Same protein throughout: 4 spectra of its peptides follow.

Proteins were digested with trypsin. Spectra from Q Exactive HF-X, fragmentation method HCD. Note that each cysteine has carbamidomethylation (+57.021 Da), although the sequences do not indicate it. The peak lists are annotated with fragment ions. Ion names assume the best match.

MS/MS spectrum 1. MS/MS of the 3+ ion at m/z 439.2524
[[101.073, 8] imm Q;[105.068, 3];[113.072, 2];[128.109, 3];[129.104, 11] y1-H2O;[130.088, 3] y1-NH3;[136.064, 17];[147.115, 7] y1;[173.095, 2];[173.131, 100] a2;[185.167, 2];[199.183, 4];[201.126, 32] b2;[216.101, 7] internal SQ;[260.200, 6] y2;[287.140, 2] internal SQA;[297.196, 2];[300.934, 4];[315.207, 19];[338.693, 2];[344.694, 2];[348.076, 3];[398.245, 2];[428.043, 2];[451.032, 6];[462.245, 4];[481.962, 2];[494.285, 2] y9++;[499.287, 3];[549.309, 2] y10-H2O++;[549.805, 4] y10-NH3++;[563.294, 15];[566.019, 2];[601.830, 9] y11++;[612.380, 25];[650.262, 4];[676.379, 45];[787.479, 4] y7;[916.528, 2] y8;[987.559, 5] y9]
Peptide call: ISQAEAQKAELK
Reliability: very high
Probably mixed in: TVITM(+15.99)PAK [z=2] - 315.207 y3 | 462.245 y4 | 563.294 y5 | 676.379 y6

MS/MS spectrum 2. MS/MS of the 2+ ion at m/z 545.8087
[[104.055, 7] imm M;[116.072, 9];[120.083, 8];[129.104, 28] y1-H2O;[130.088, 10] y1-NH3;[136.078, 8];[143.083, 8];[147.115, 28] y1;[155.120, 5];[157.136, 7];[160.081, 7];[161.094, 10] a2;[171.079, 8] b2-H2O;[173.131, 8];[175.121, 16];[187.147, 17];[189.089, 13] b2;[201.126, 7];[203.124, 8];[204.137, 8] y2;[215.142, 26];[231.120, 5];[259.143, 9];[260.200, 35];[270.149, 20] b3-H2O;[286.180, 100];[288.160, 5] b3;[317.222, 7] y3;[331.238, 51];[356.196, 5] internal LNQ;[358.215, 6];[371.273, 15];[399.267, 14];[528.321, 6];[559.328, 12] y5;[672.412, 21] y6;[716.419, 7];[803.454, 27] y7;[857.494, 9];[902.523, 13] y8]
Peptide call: STVMLNQLGK
Reliability: very high

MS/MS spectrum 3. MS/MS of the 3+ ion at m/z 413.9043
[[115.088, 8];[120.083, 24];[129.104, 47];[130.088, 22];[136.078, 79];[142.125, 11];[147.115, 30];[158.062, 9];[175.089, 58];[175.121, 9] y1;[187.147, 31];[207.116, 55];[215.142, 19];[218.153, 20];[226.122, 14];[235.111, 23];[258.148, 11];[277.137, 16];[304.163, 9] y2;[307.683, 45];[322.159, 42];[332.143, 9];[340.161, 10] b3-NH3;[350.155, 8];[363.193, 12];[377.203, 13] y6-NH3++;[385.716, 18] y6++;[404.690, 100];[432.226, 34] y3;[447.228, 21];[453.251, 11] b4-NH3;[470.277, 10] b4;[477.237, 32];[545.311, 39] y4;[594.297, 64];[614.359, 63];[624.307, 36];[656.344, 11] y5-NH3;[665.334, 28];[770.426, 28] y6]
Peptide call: NNKIPQLQER
Reliability: very high

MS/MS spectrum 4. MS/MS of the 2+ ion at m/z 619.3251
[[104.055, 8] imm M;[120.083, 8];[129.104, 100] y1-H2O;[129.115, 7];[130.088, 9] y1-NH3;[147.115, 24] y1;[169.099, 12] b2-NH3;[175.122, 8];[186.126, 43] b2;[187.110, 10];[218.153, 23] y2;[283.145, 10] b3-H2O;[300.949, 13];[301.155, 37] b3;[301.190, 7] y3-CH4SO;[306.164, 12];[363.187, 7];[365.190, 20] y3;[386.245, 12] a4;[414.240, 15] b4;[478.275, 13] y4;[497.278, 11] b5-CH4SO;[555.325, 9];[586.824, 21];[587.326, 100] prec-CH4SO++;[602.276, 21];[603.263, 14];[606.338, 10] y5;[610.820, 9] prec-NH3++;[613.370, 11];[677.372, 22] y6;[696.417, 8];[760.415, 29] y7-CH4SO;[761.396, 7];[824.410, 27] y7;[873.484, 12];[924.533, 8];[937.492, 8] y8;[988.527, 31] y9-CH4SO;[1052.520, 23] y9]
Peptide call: GKDIM(+15.99)AQIM(+15.99)AK
Reliability: very high

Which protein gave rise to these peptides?
Toxic anion resistance protein (RAK27_13155, A0AAW9JS43, Carnobacterium maltaromaticum).

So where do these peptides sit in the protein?
ISQAEAQKAELK (21-32), STVMLNQLGK (82-91), GKDIMAQIMAK (116-126), NNKIPQLQER (185-194).

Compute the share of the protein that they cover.
Out of 367 residues, 43; that is 12%.